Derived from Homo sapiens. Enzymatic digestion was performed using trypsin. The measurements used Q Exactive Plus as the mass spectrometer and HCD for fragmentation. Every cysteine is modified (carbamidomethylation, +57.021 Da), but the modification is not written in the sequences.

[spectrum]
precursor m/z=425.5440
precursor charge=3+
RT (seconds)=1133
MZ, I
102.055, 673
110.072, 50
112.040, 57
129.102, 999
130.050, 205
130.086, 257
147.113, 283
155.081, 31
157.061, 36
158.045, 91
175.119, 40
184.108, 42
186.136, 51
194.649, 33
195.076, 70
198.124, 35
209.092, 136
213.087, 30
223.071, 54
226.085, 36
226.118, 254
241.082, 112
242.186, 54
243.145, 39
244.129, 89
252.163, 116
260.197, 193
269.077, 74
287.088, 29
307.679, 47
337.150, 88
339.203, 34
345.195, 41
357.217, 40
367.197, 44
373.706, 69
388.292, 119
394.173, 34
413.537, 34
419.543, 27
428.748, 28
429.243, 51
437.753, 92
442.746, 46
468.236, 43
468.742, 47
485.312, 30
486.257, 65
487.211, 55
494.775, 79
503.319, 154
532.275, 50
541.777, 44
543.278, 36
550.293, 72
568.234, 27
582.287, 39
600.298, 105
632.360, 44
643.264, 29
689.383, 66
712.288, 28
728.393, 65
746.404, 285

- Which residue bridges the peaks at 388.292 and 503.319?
  The spacing of 115.027 matches aspartate (D), whose residue mass is 115.027.

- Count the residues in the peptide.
  A total of 11 residues.

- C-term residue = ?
  Lysine (K).

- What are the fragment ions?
  - 147.11: y1 +K
- 260.20: y2 +L
- 388.29: y3 +K
- 194.65: y3^2
- 503.32: y4 +D
- 252.16: y4^2
- 632.36: y5 +E
- 689.38: y6 +G
- 345.20: y6^2
- 746.40: y7 +G
- 373.71: y7^2
- 437.75: y8^2 +K
- 494.78: y9^2 +N
- 158.05: b1 +[Formyl]-E
- 287.09: b2 +E
- 643.26: b6
- 129.10: y1-H2O
- 130.09: y1-NH3
- 242.19: y2-H2O
- 186.14: y3-NH3^2
- 485.31: y4-H2O
- 307.68: y5-H2O^2
- 728.39: y7-H2O
- 428.75: y8-H2O^2
- 429.24: y8-NH3^2
- 486.26: y9-NH3^2
- 550.29: y10-H2O^2
- 269.08: b2-H2O
- 568.23: b5-H2O
- 130.05: a1
- 419.54: precursor-H2O^3
- 243.15: NK internal
- 244.13: DK internal
- 102.06: immonium E

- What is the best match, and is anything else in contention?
  * [Formyl]-EENKGGEDKLK [0.90]

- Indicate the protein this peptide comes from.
  14-3-3 protein epsilon (YWHAE, P62258), residues 70 to 80.

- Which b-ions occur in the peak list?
  b1, b2 and b6.

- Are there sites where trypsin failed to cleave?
  No cut occurred after K4 and K9, so the count is 2.

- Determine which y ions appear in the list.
  y1, y2, y3, y4, y5, y6, y7, y8 and y9.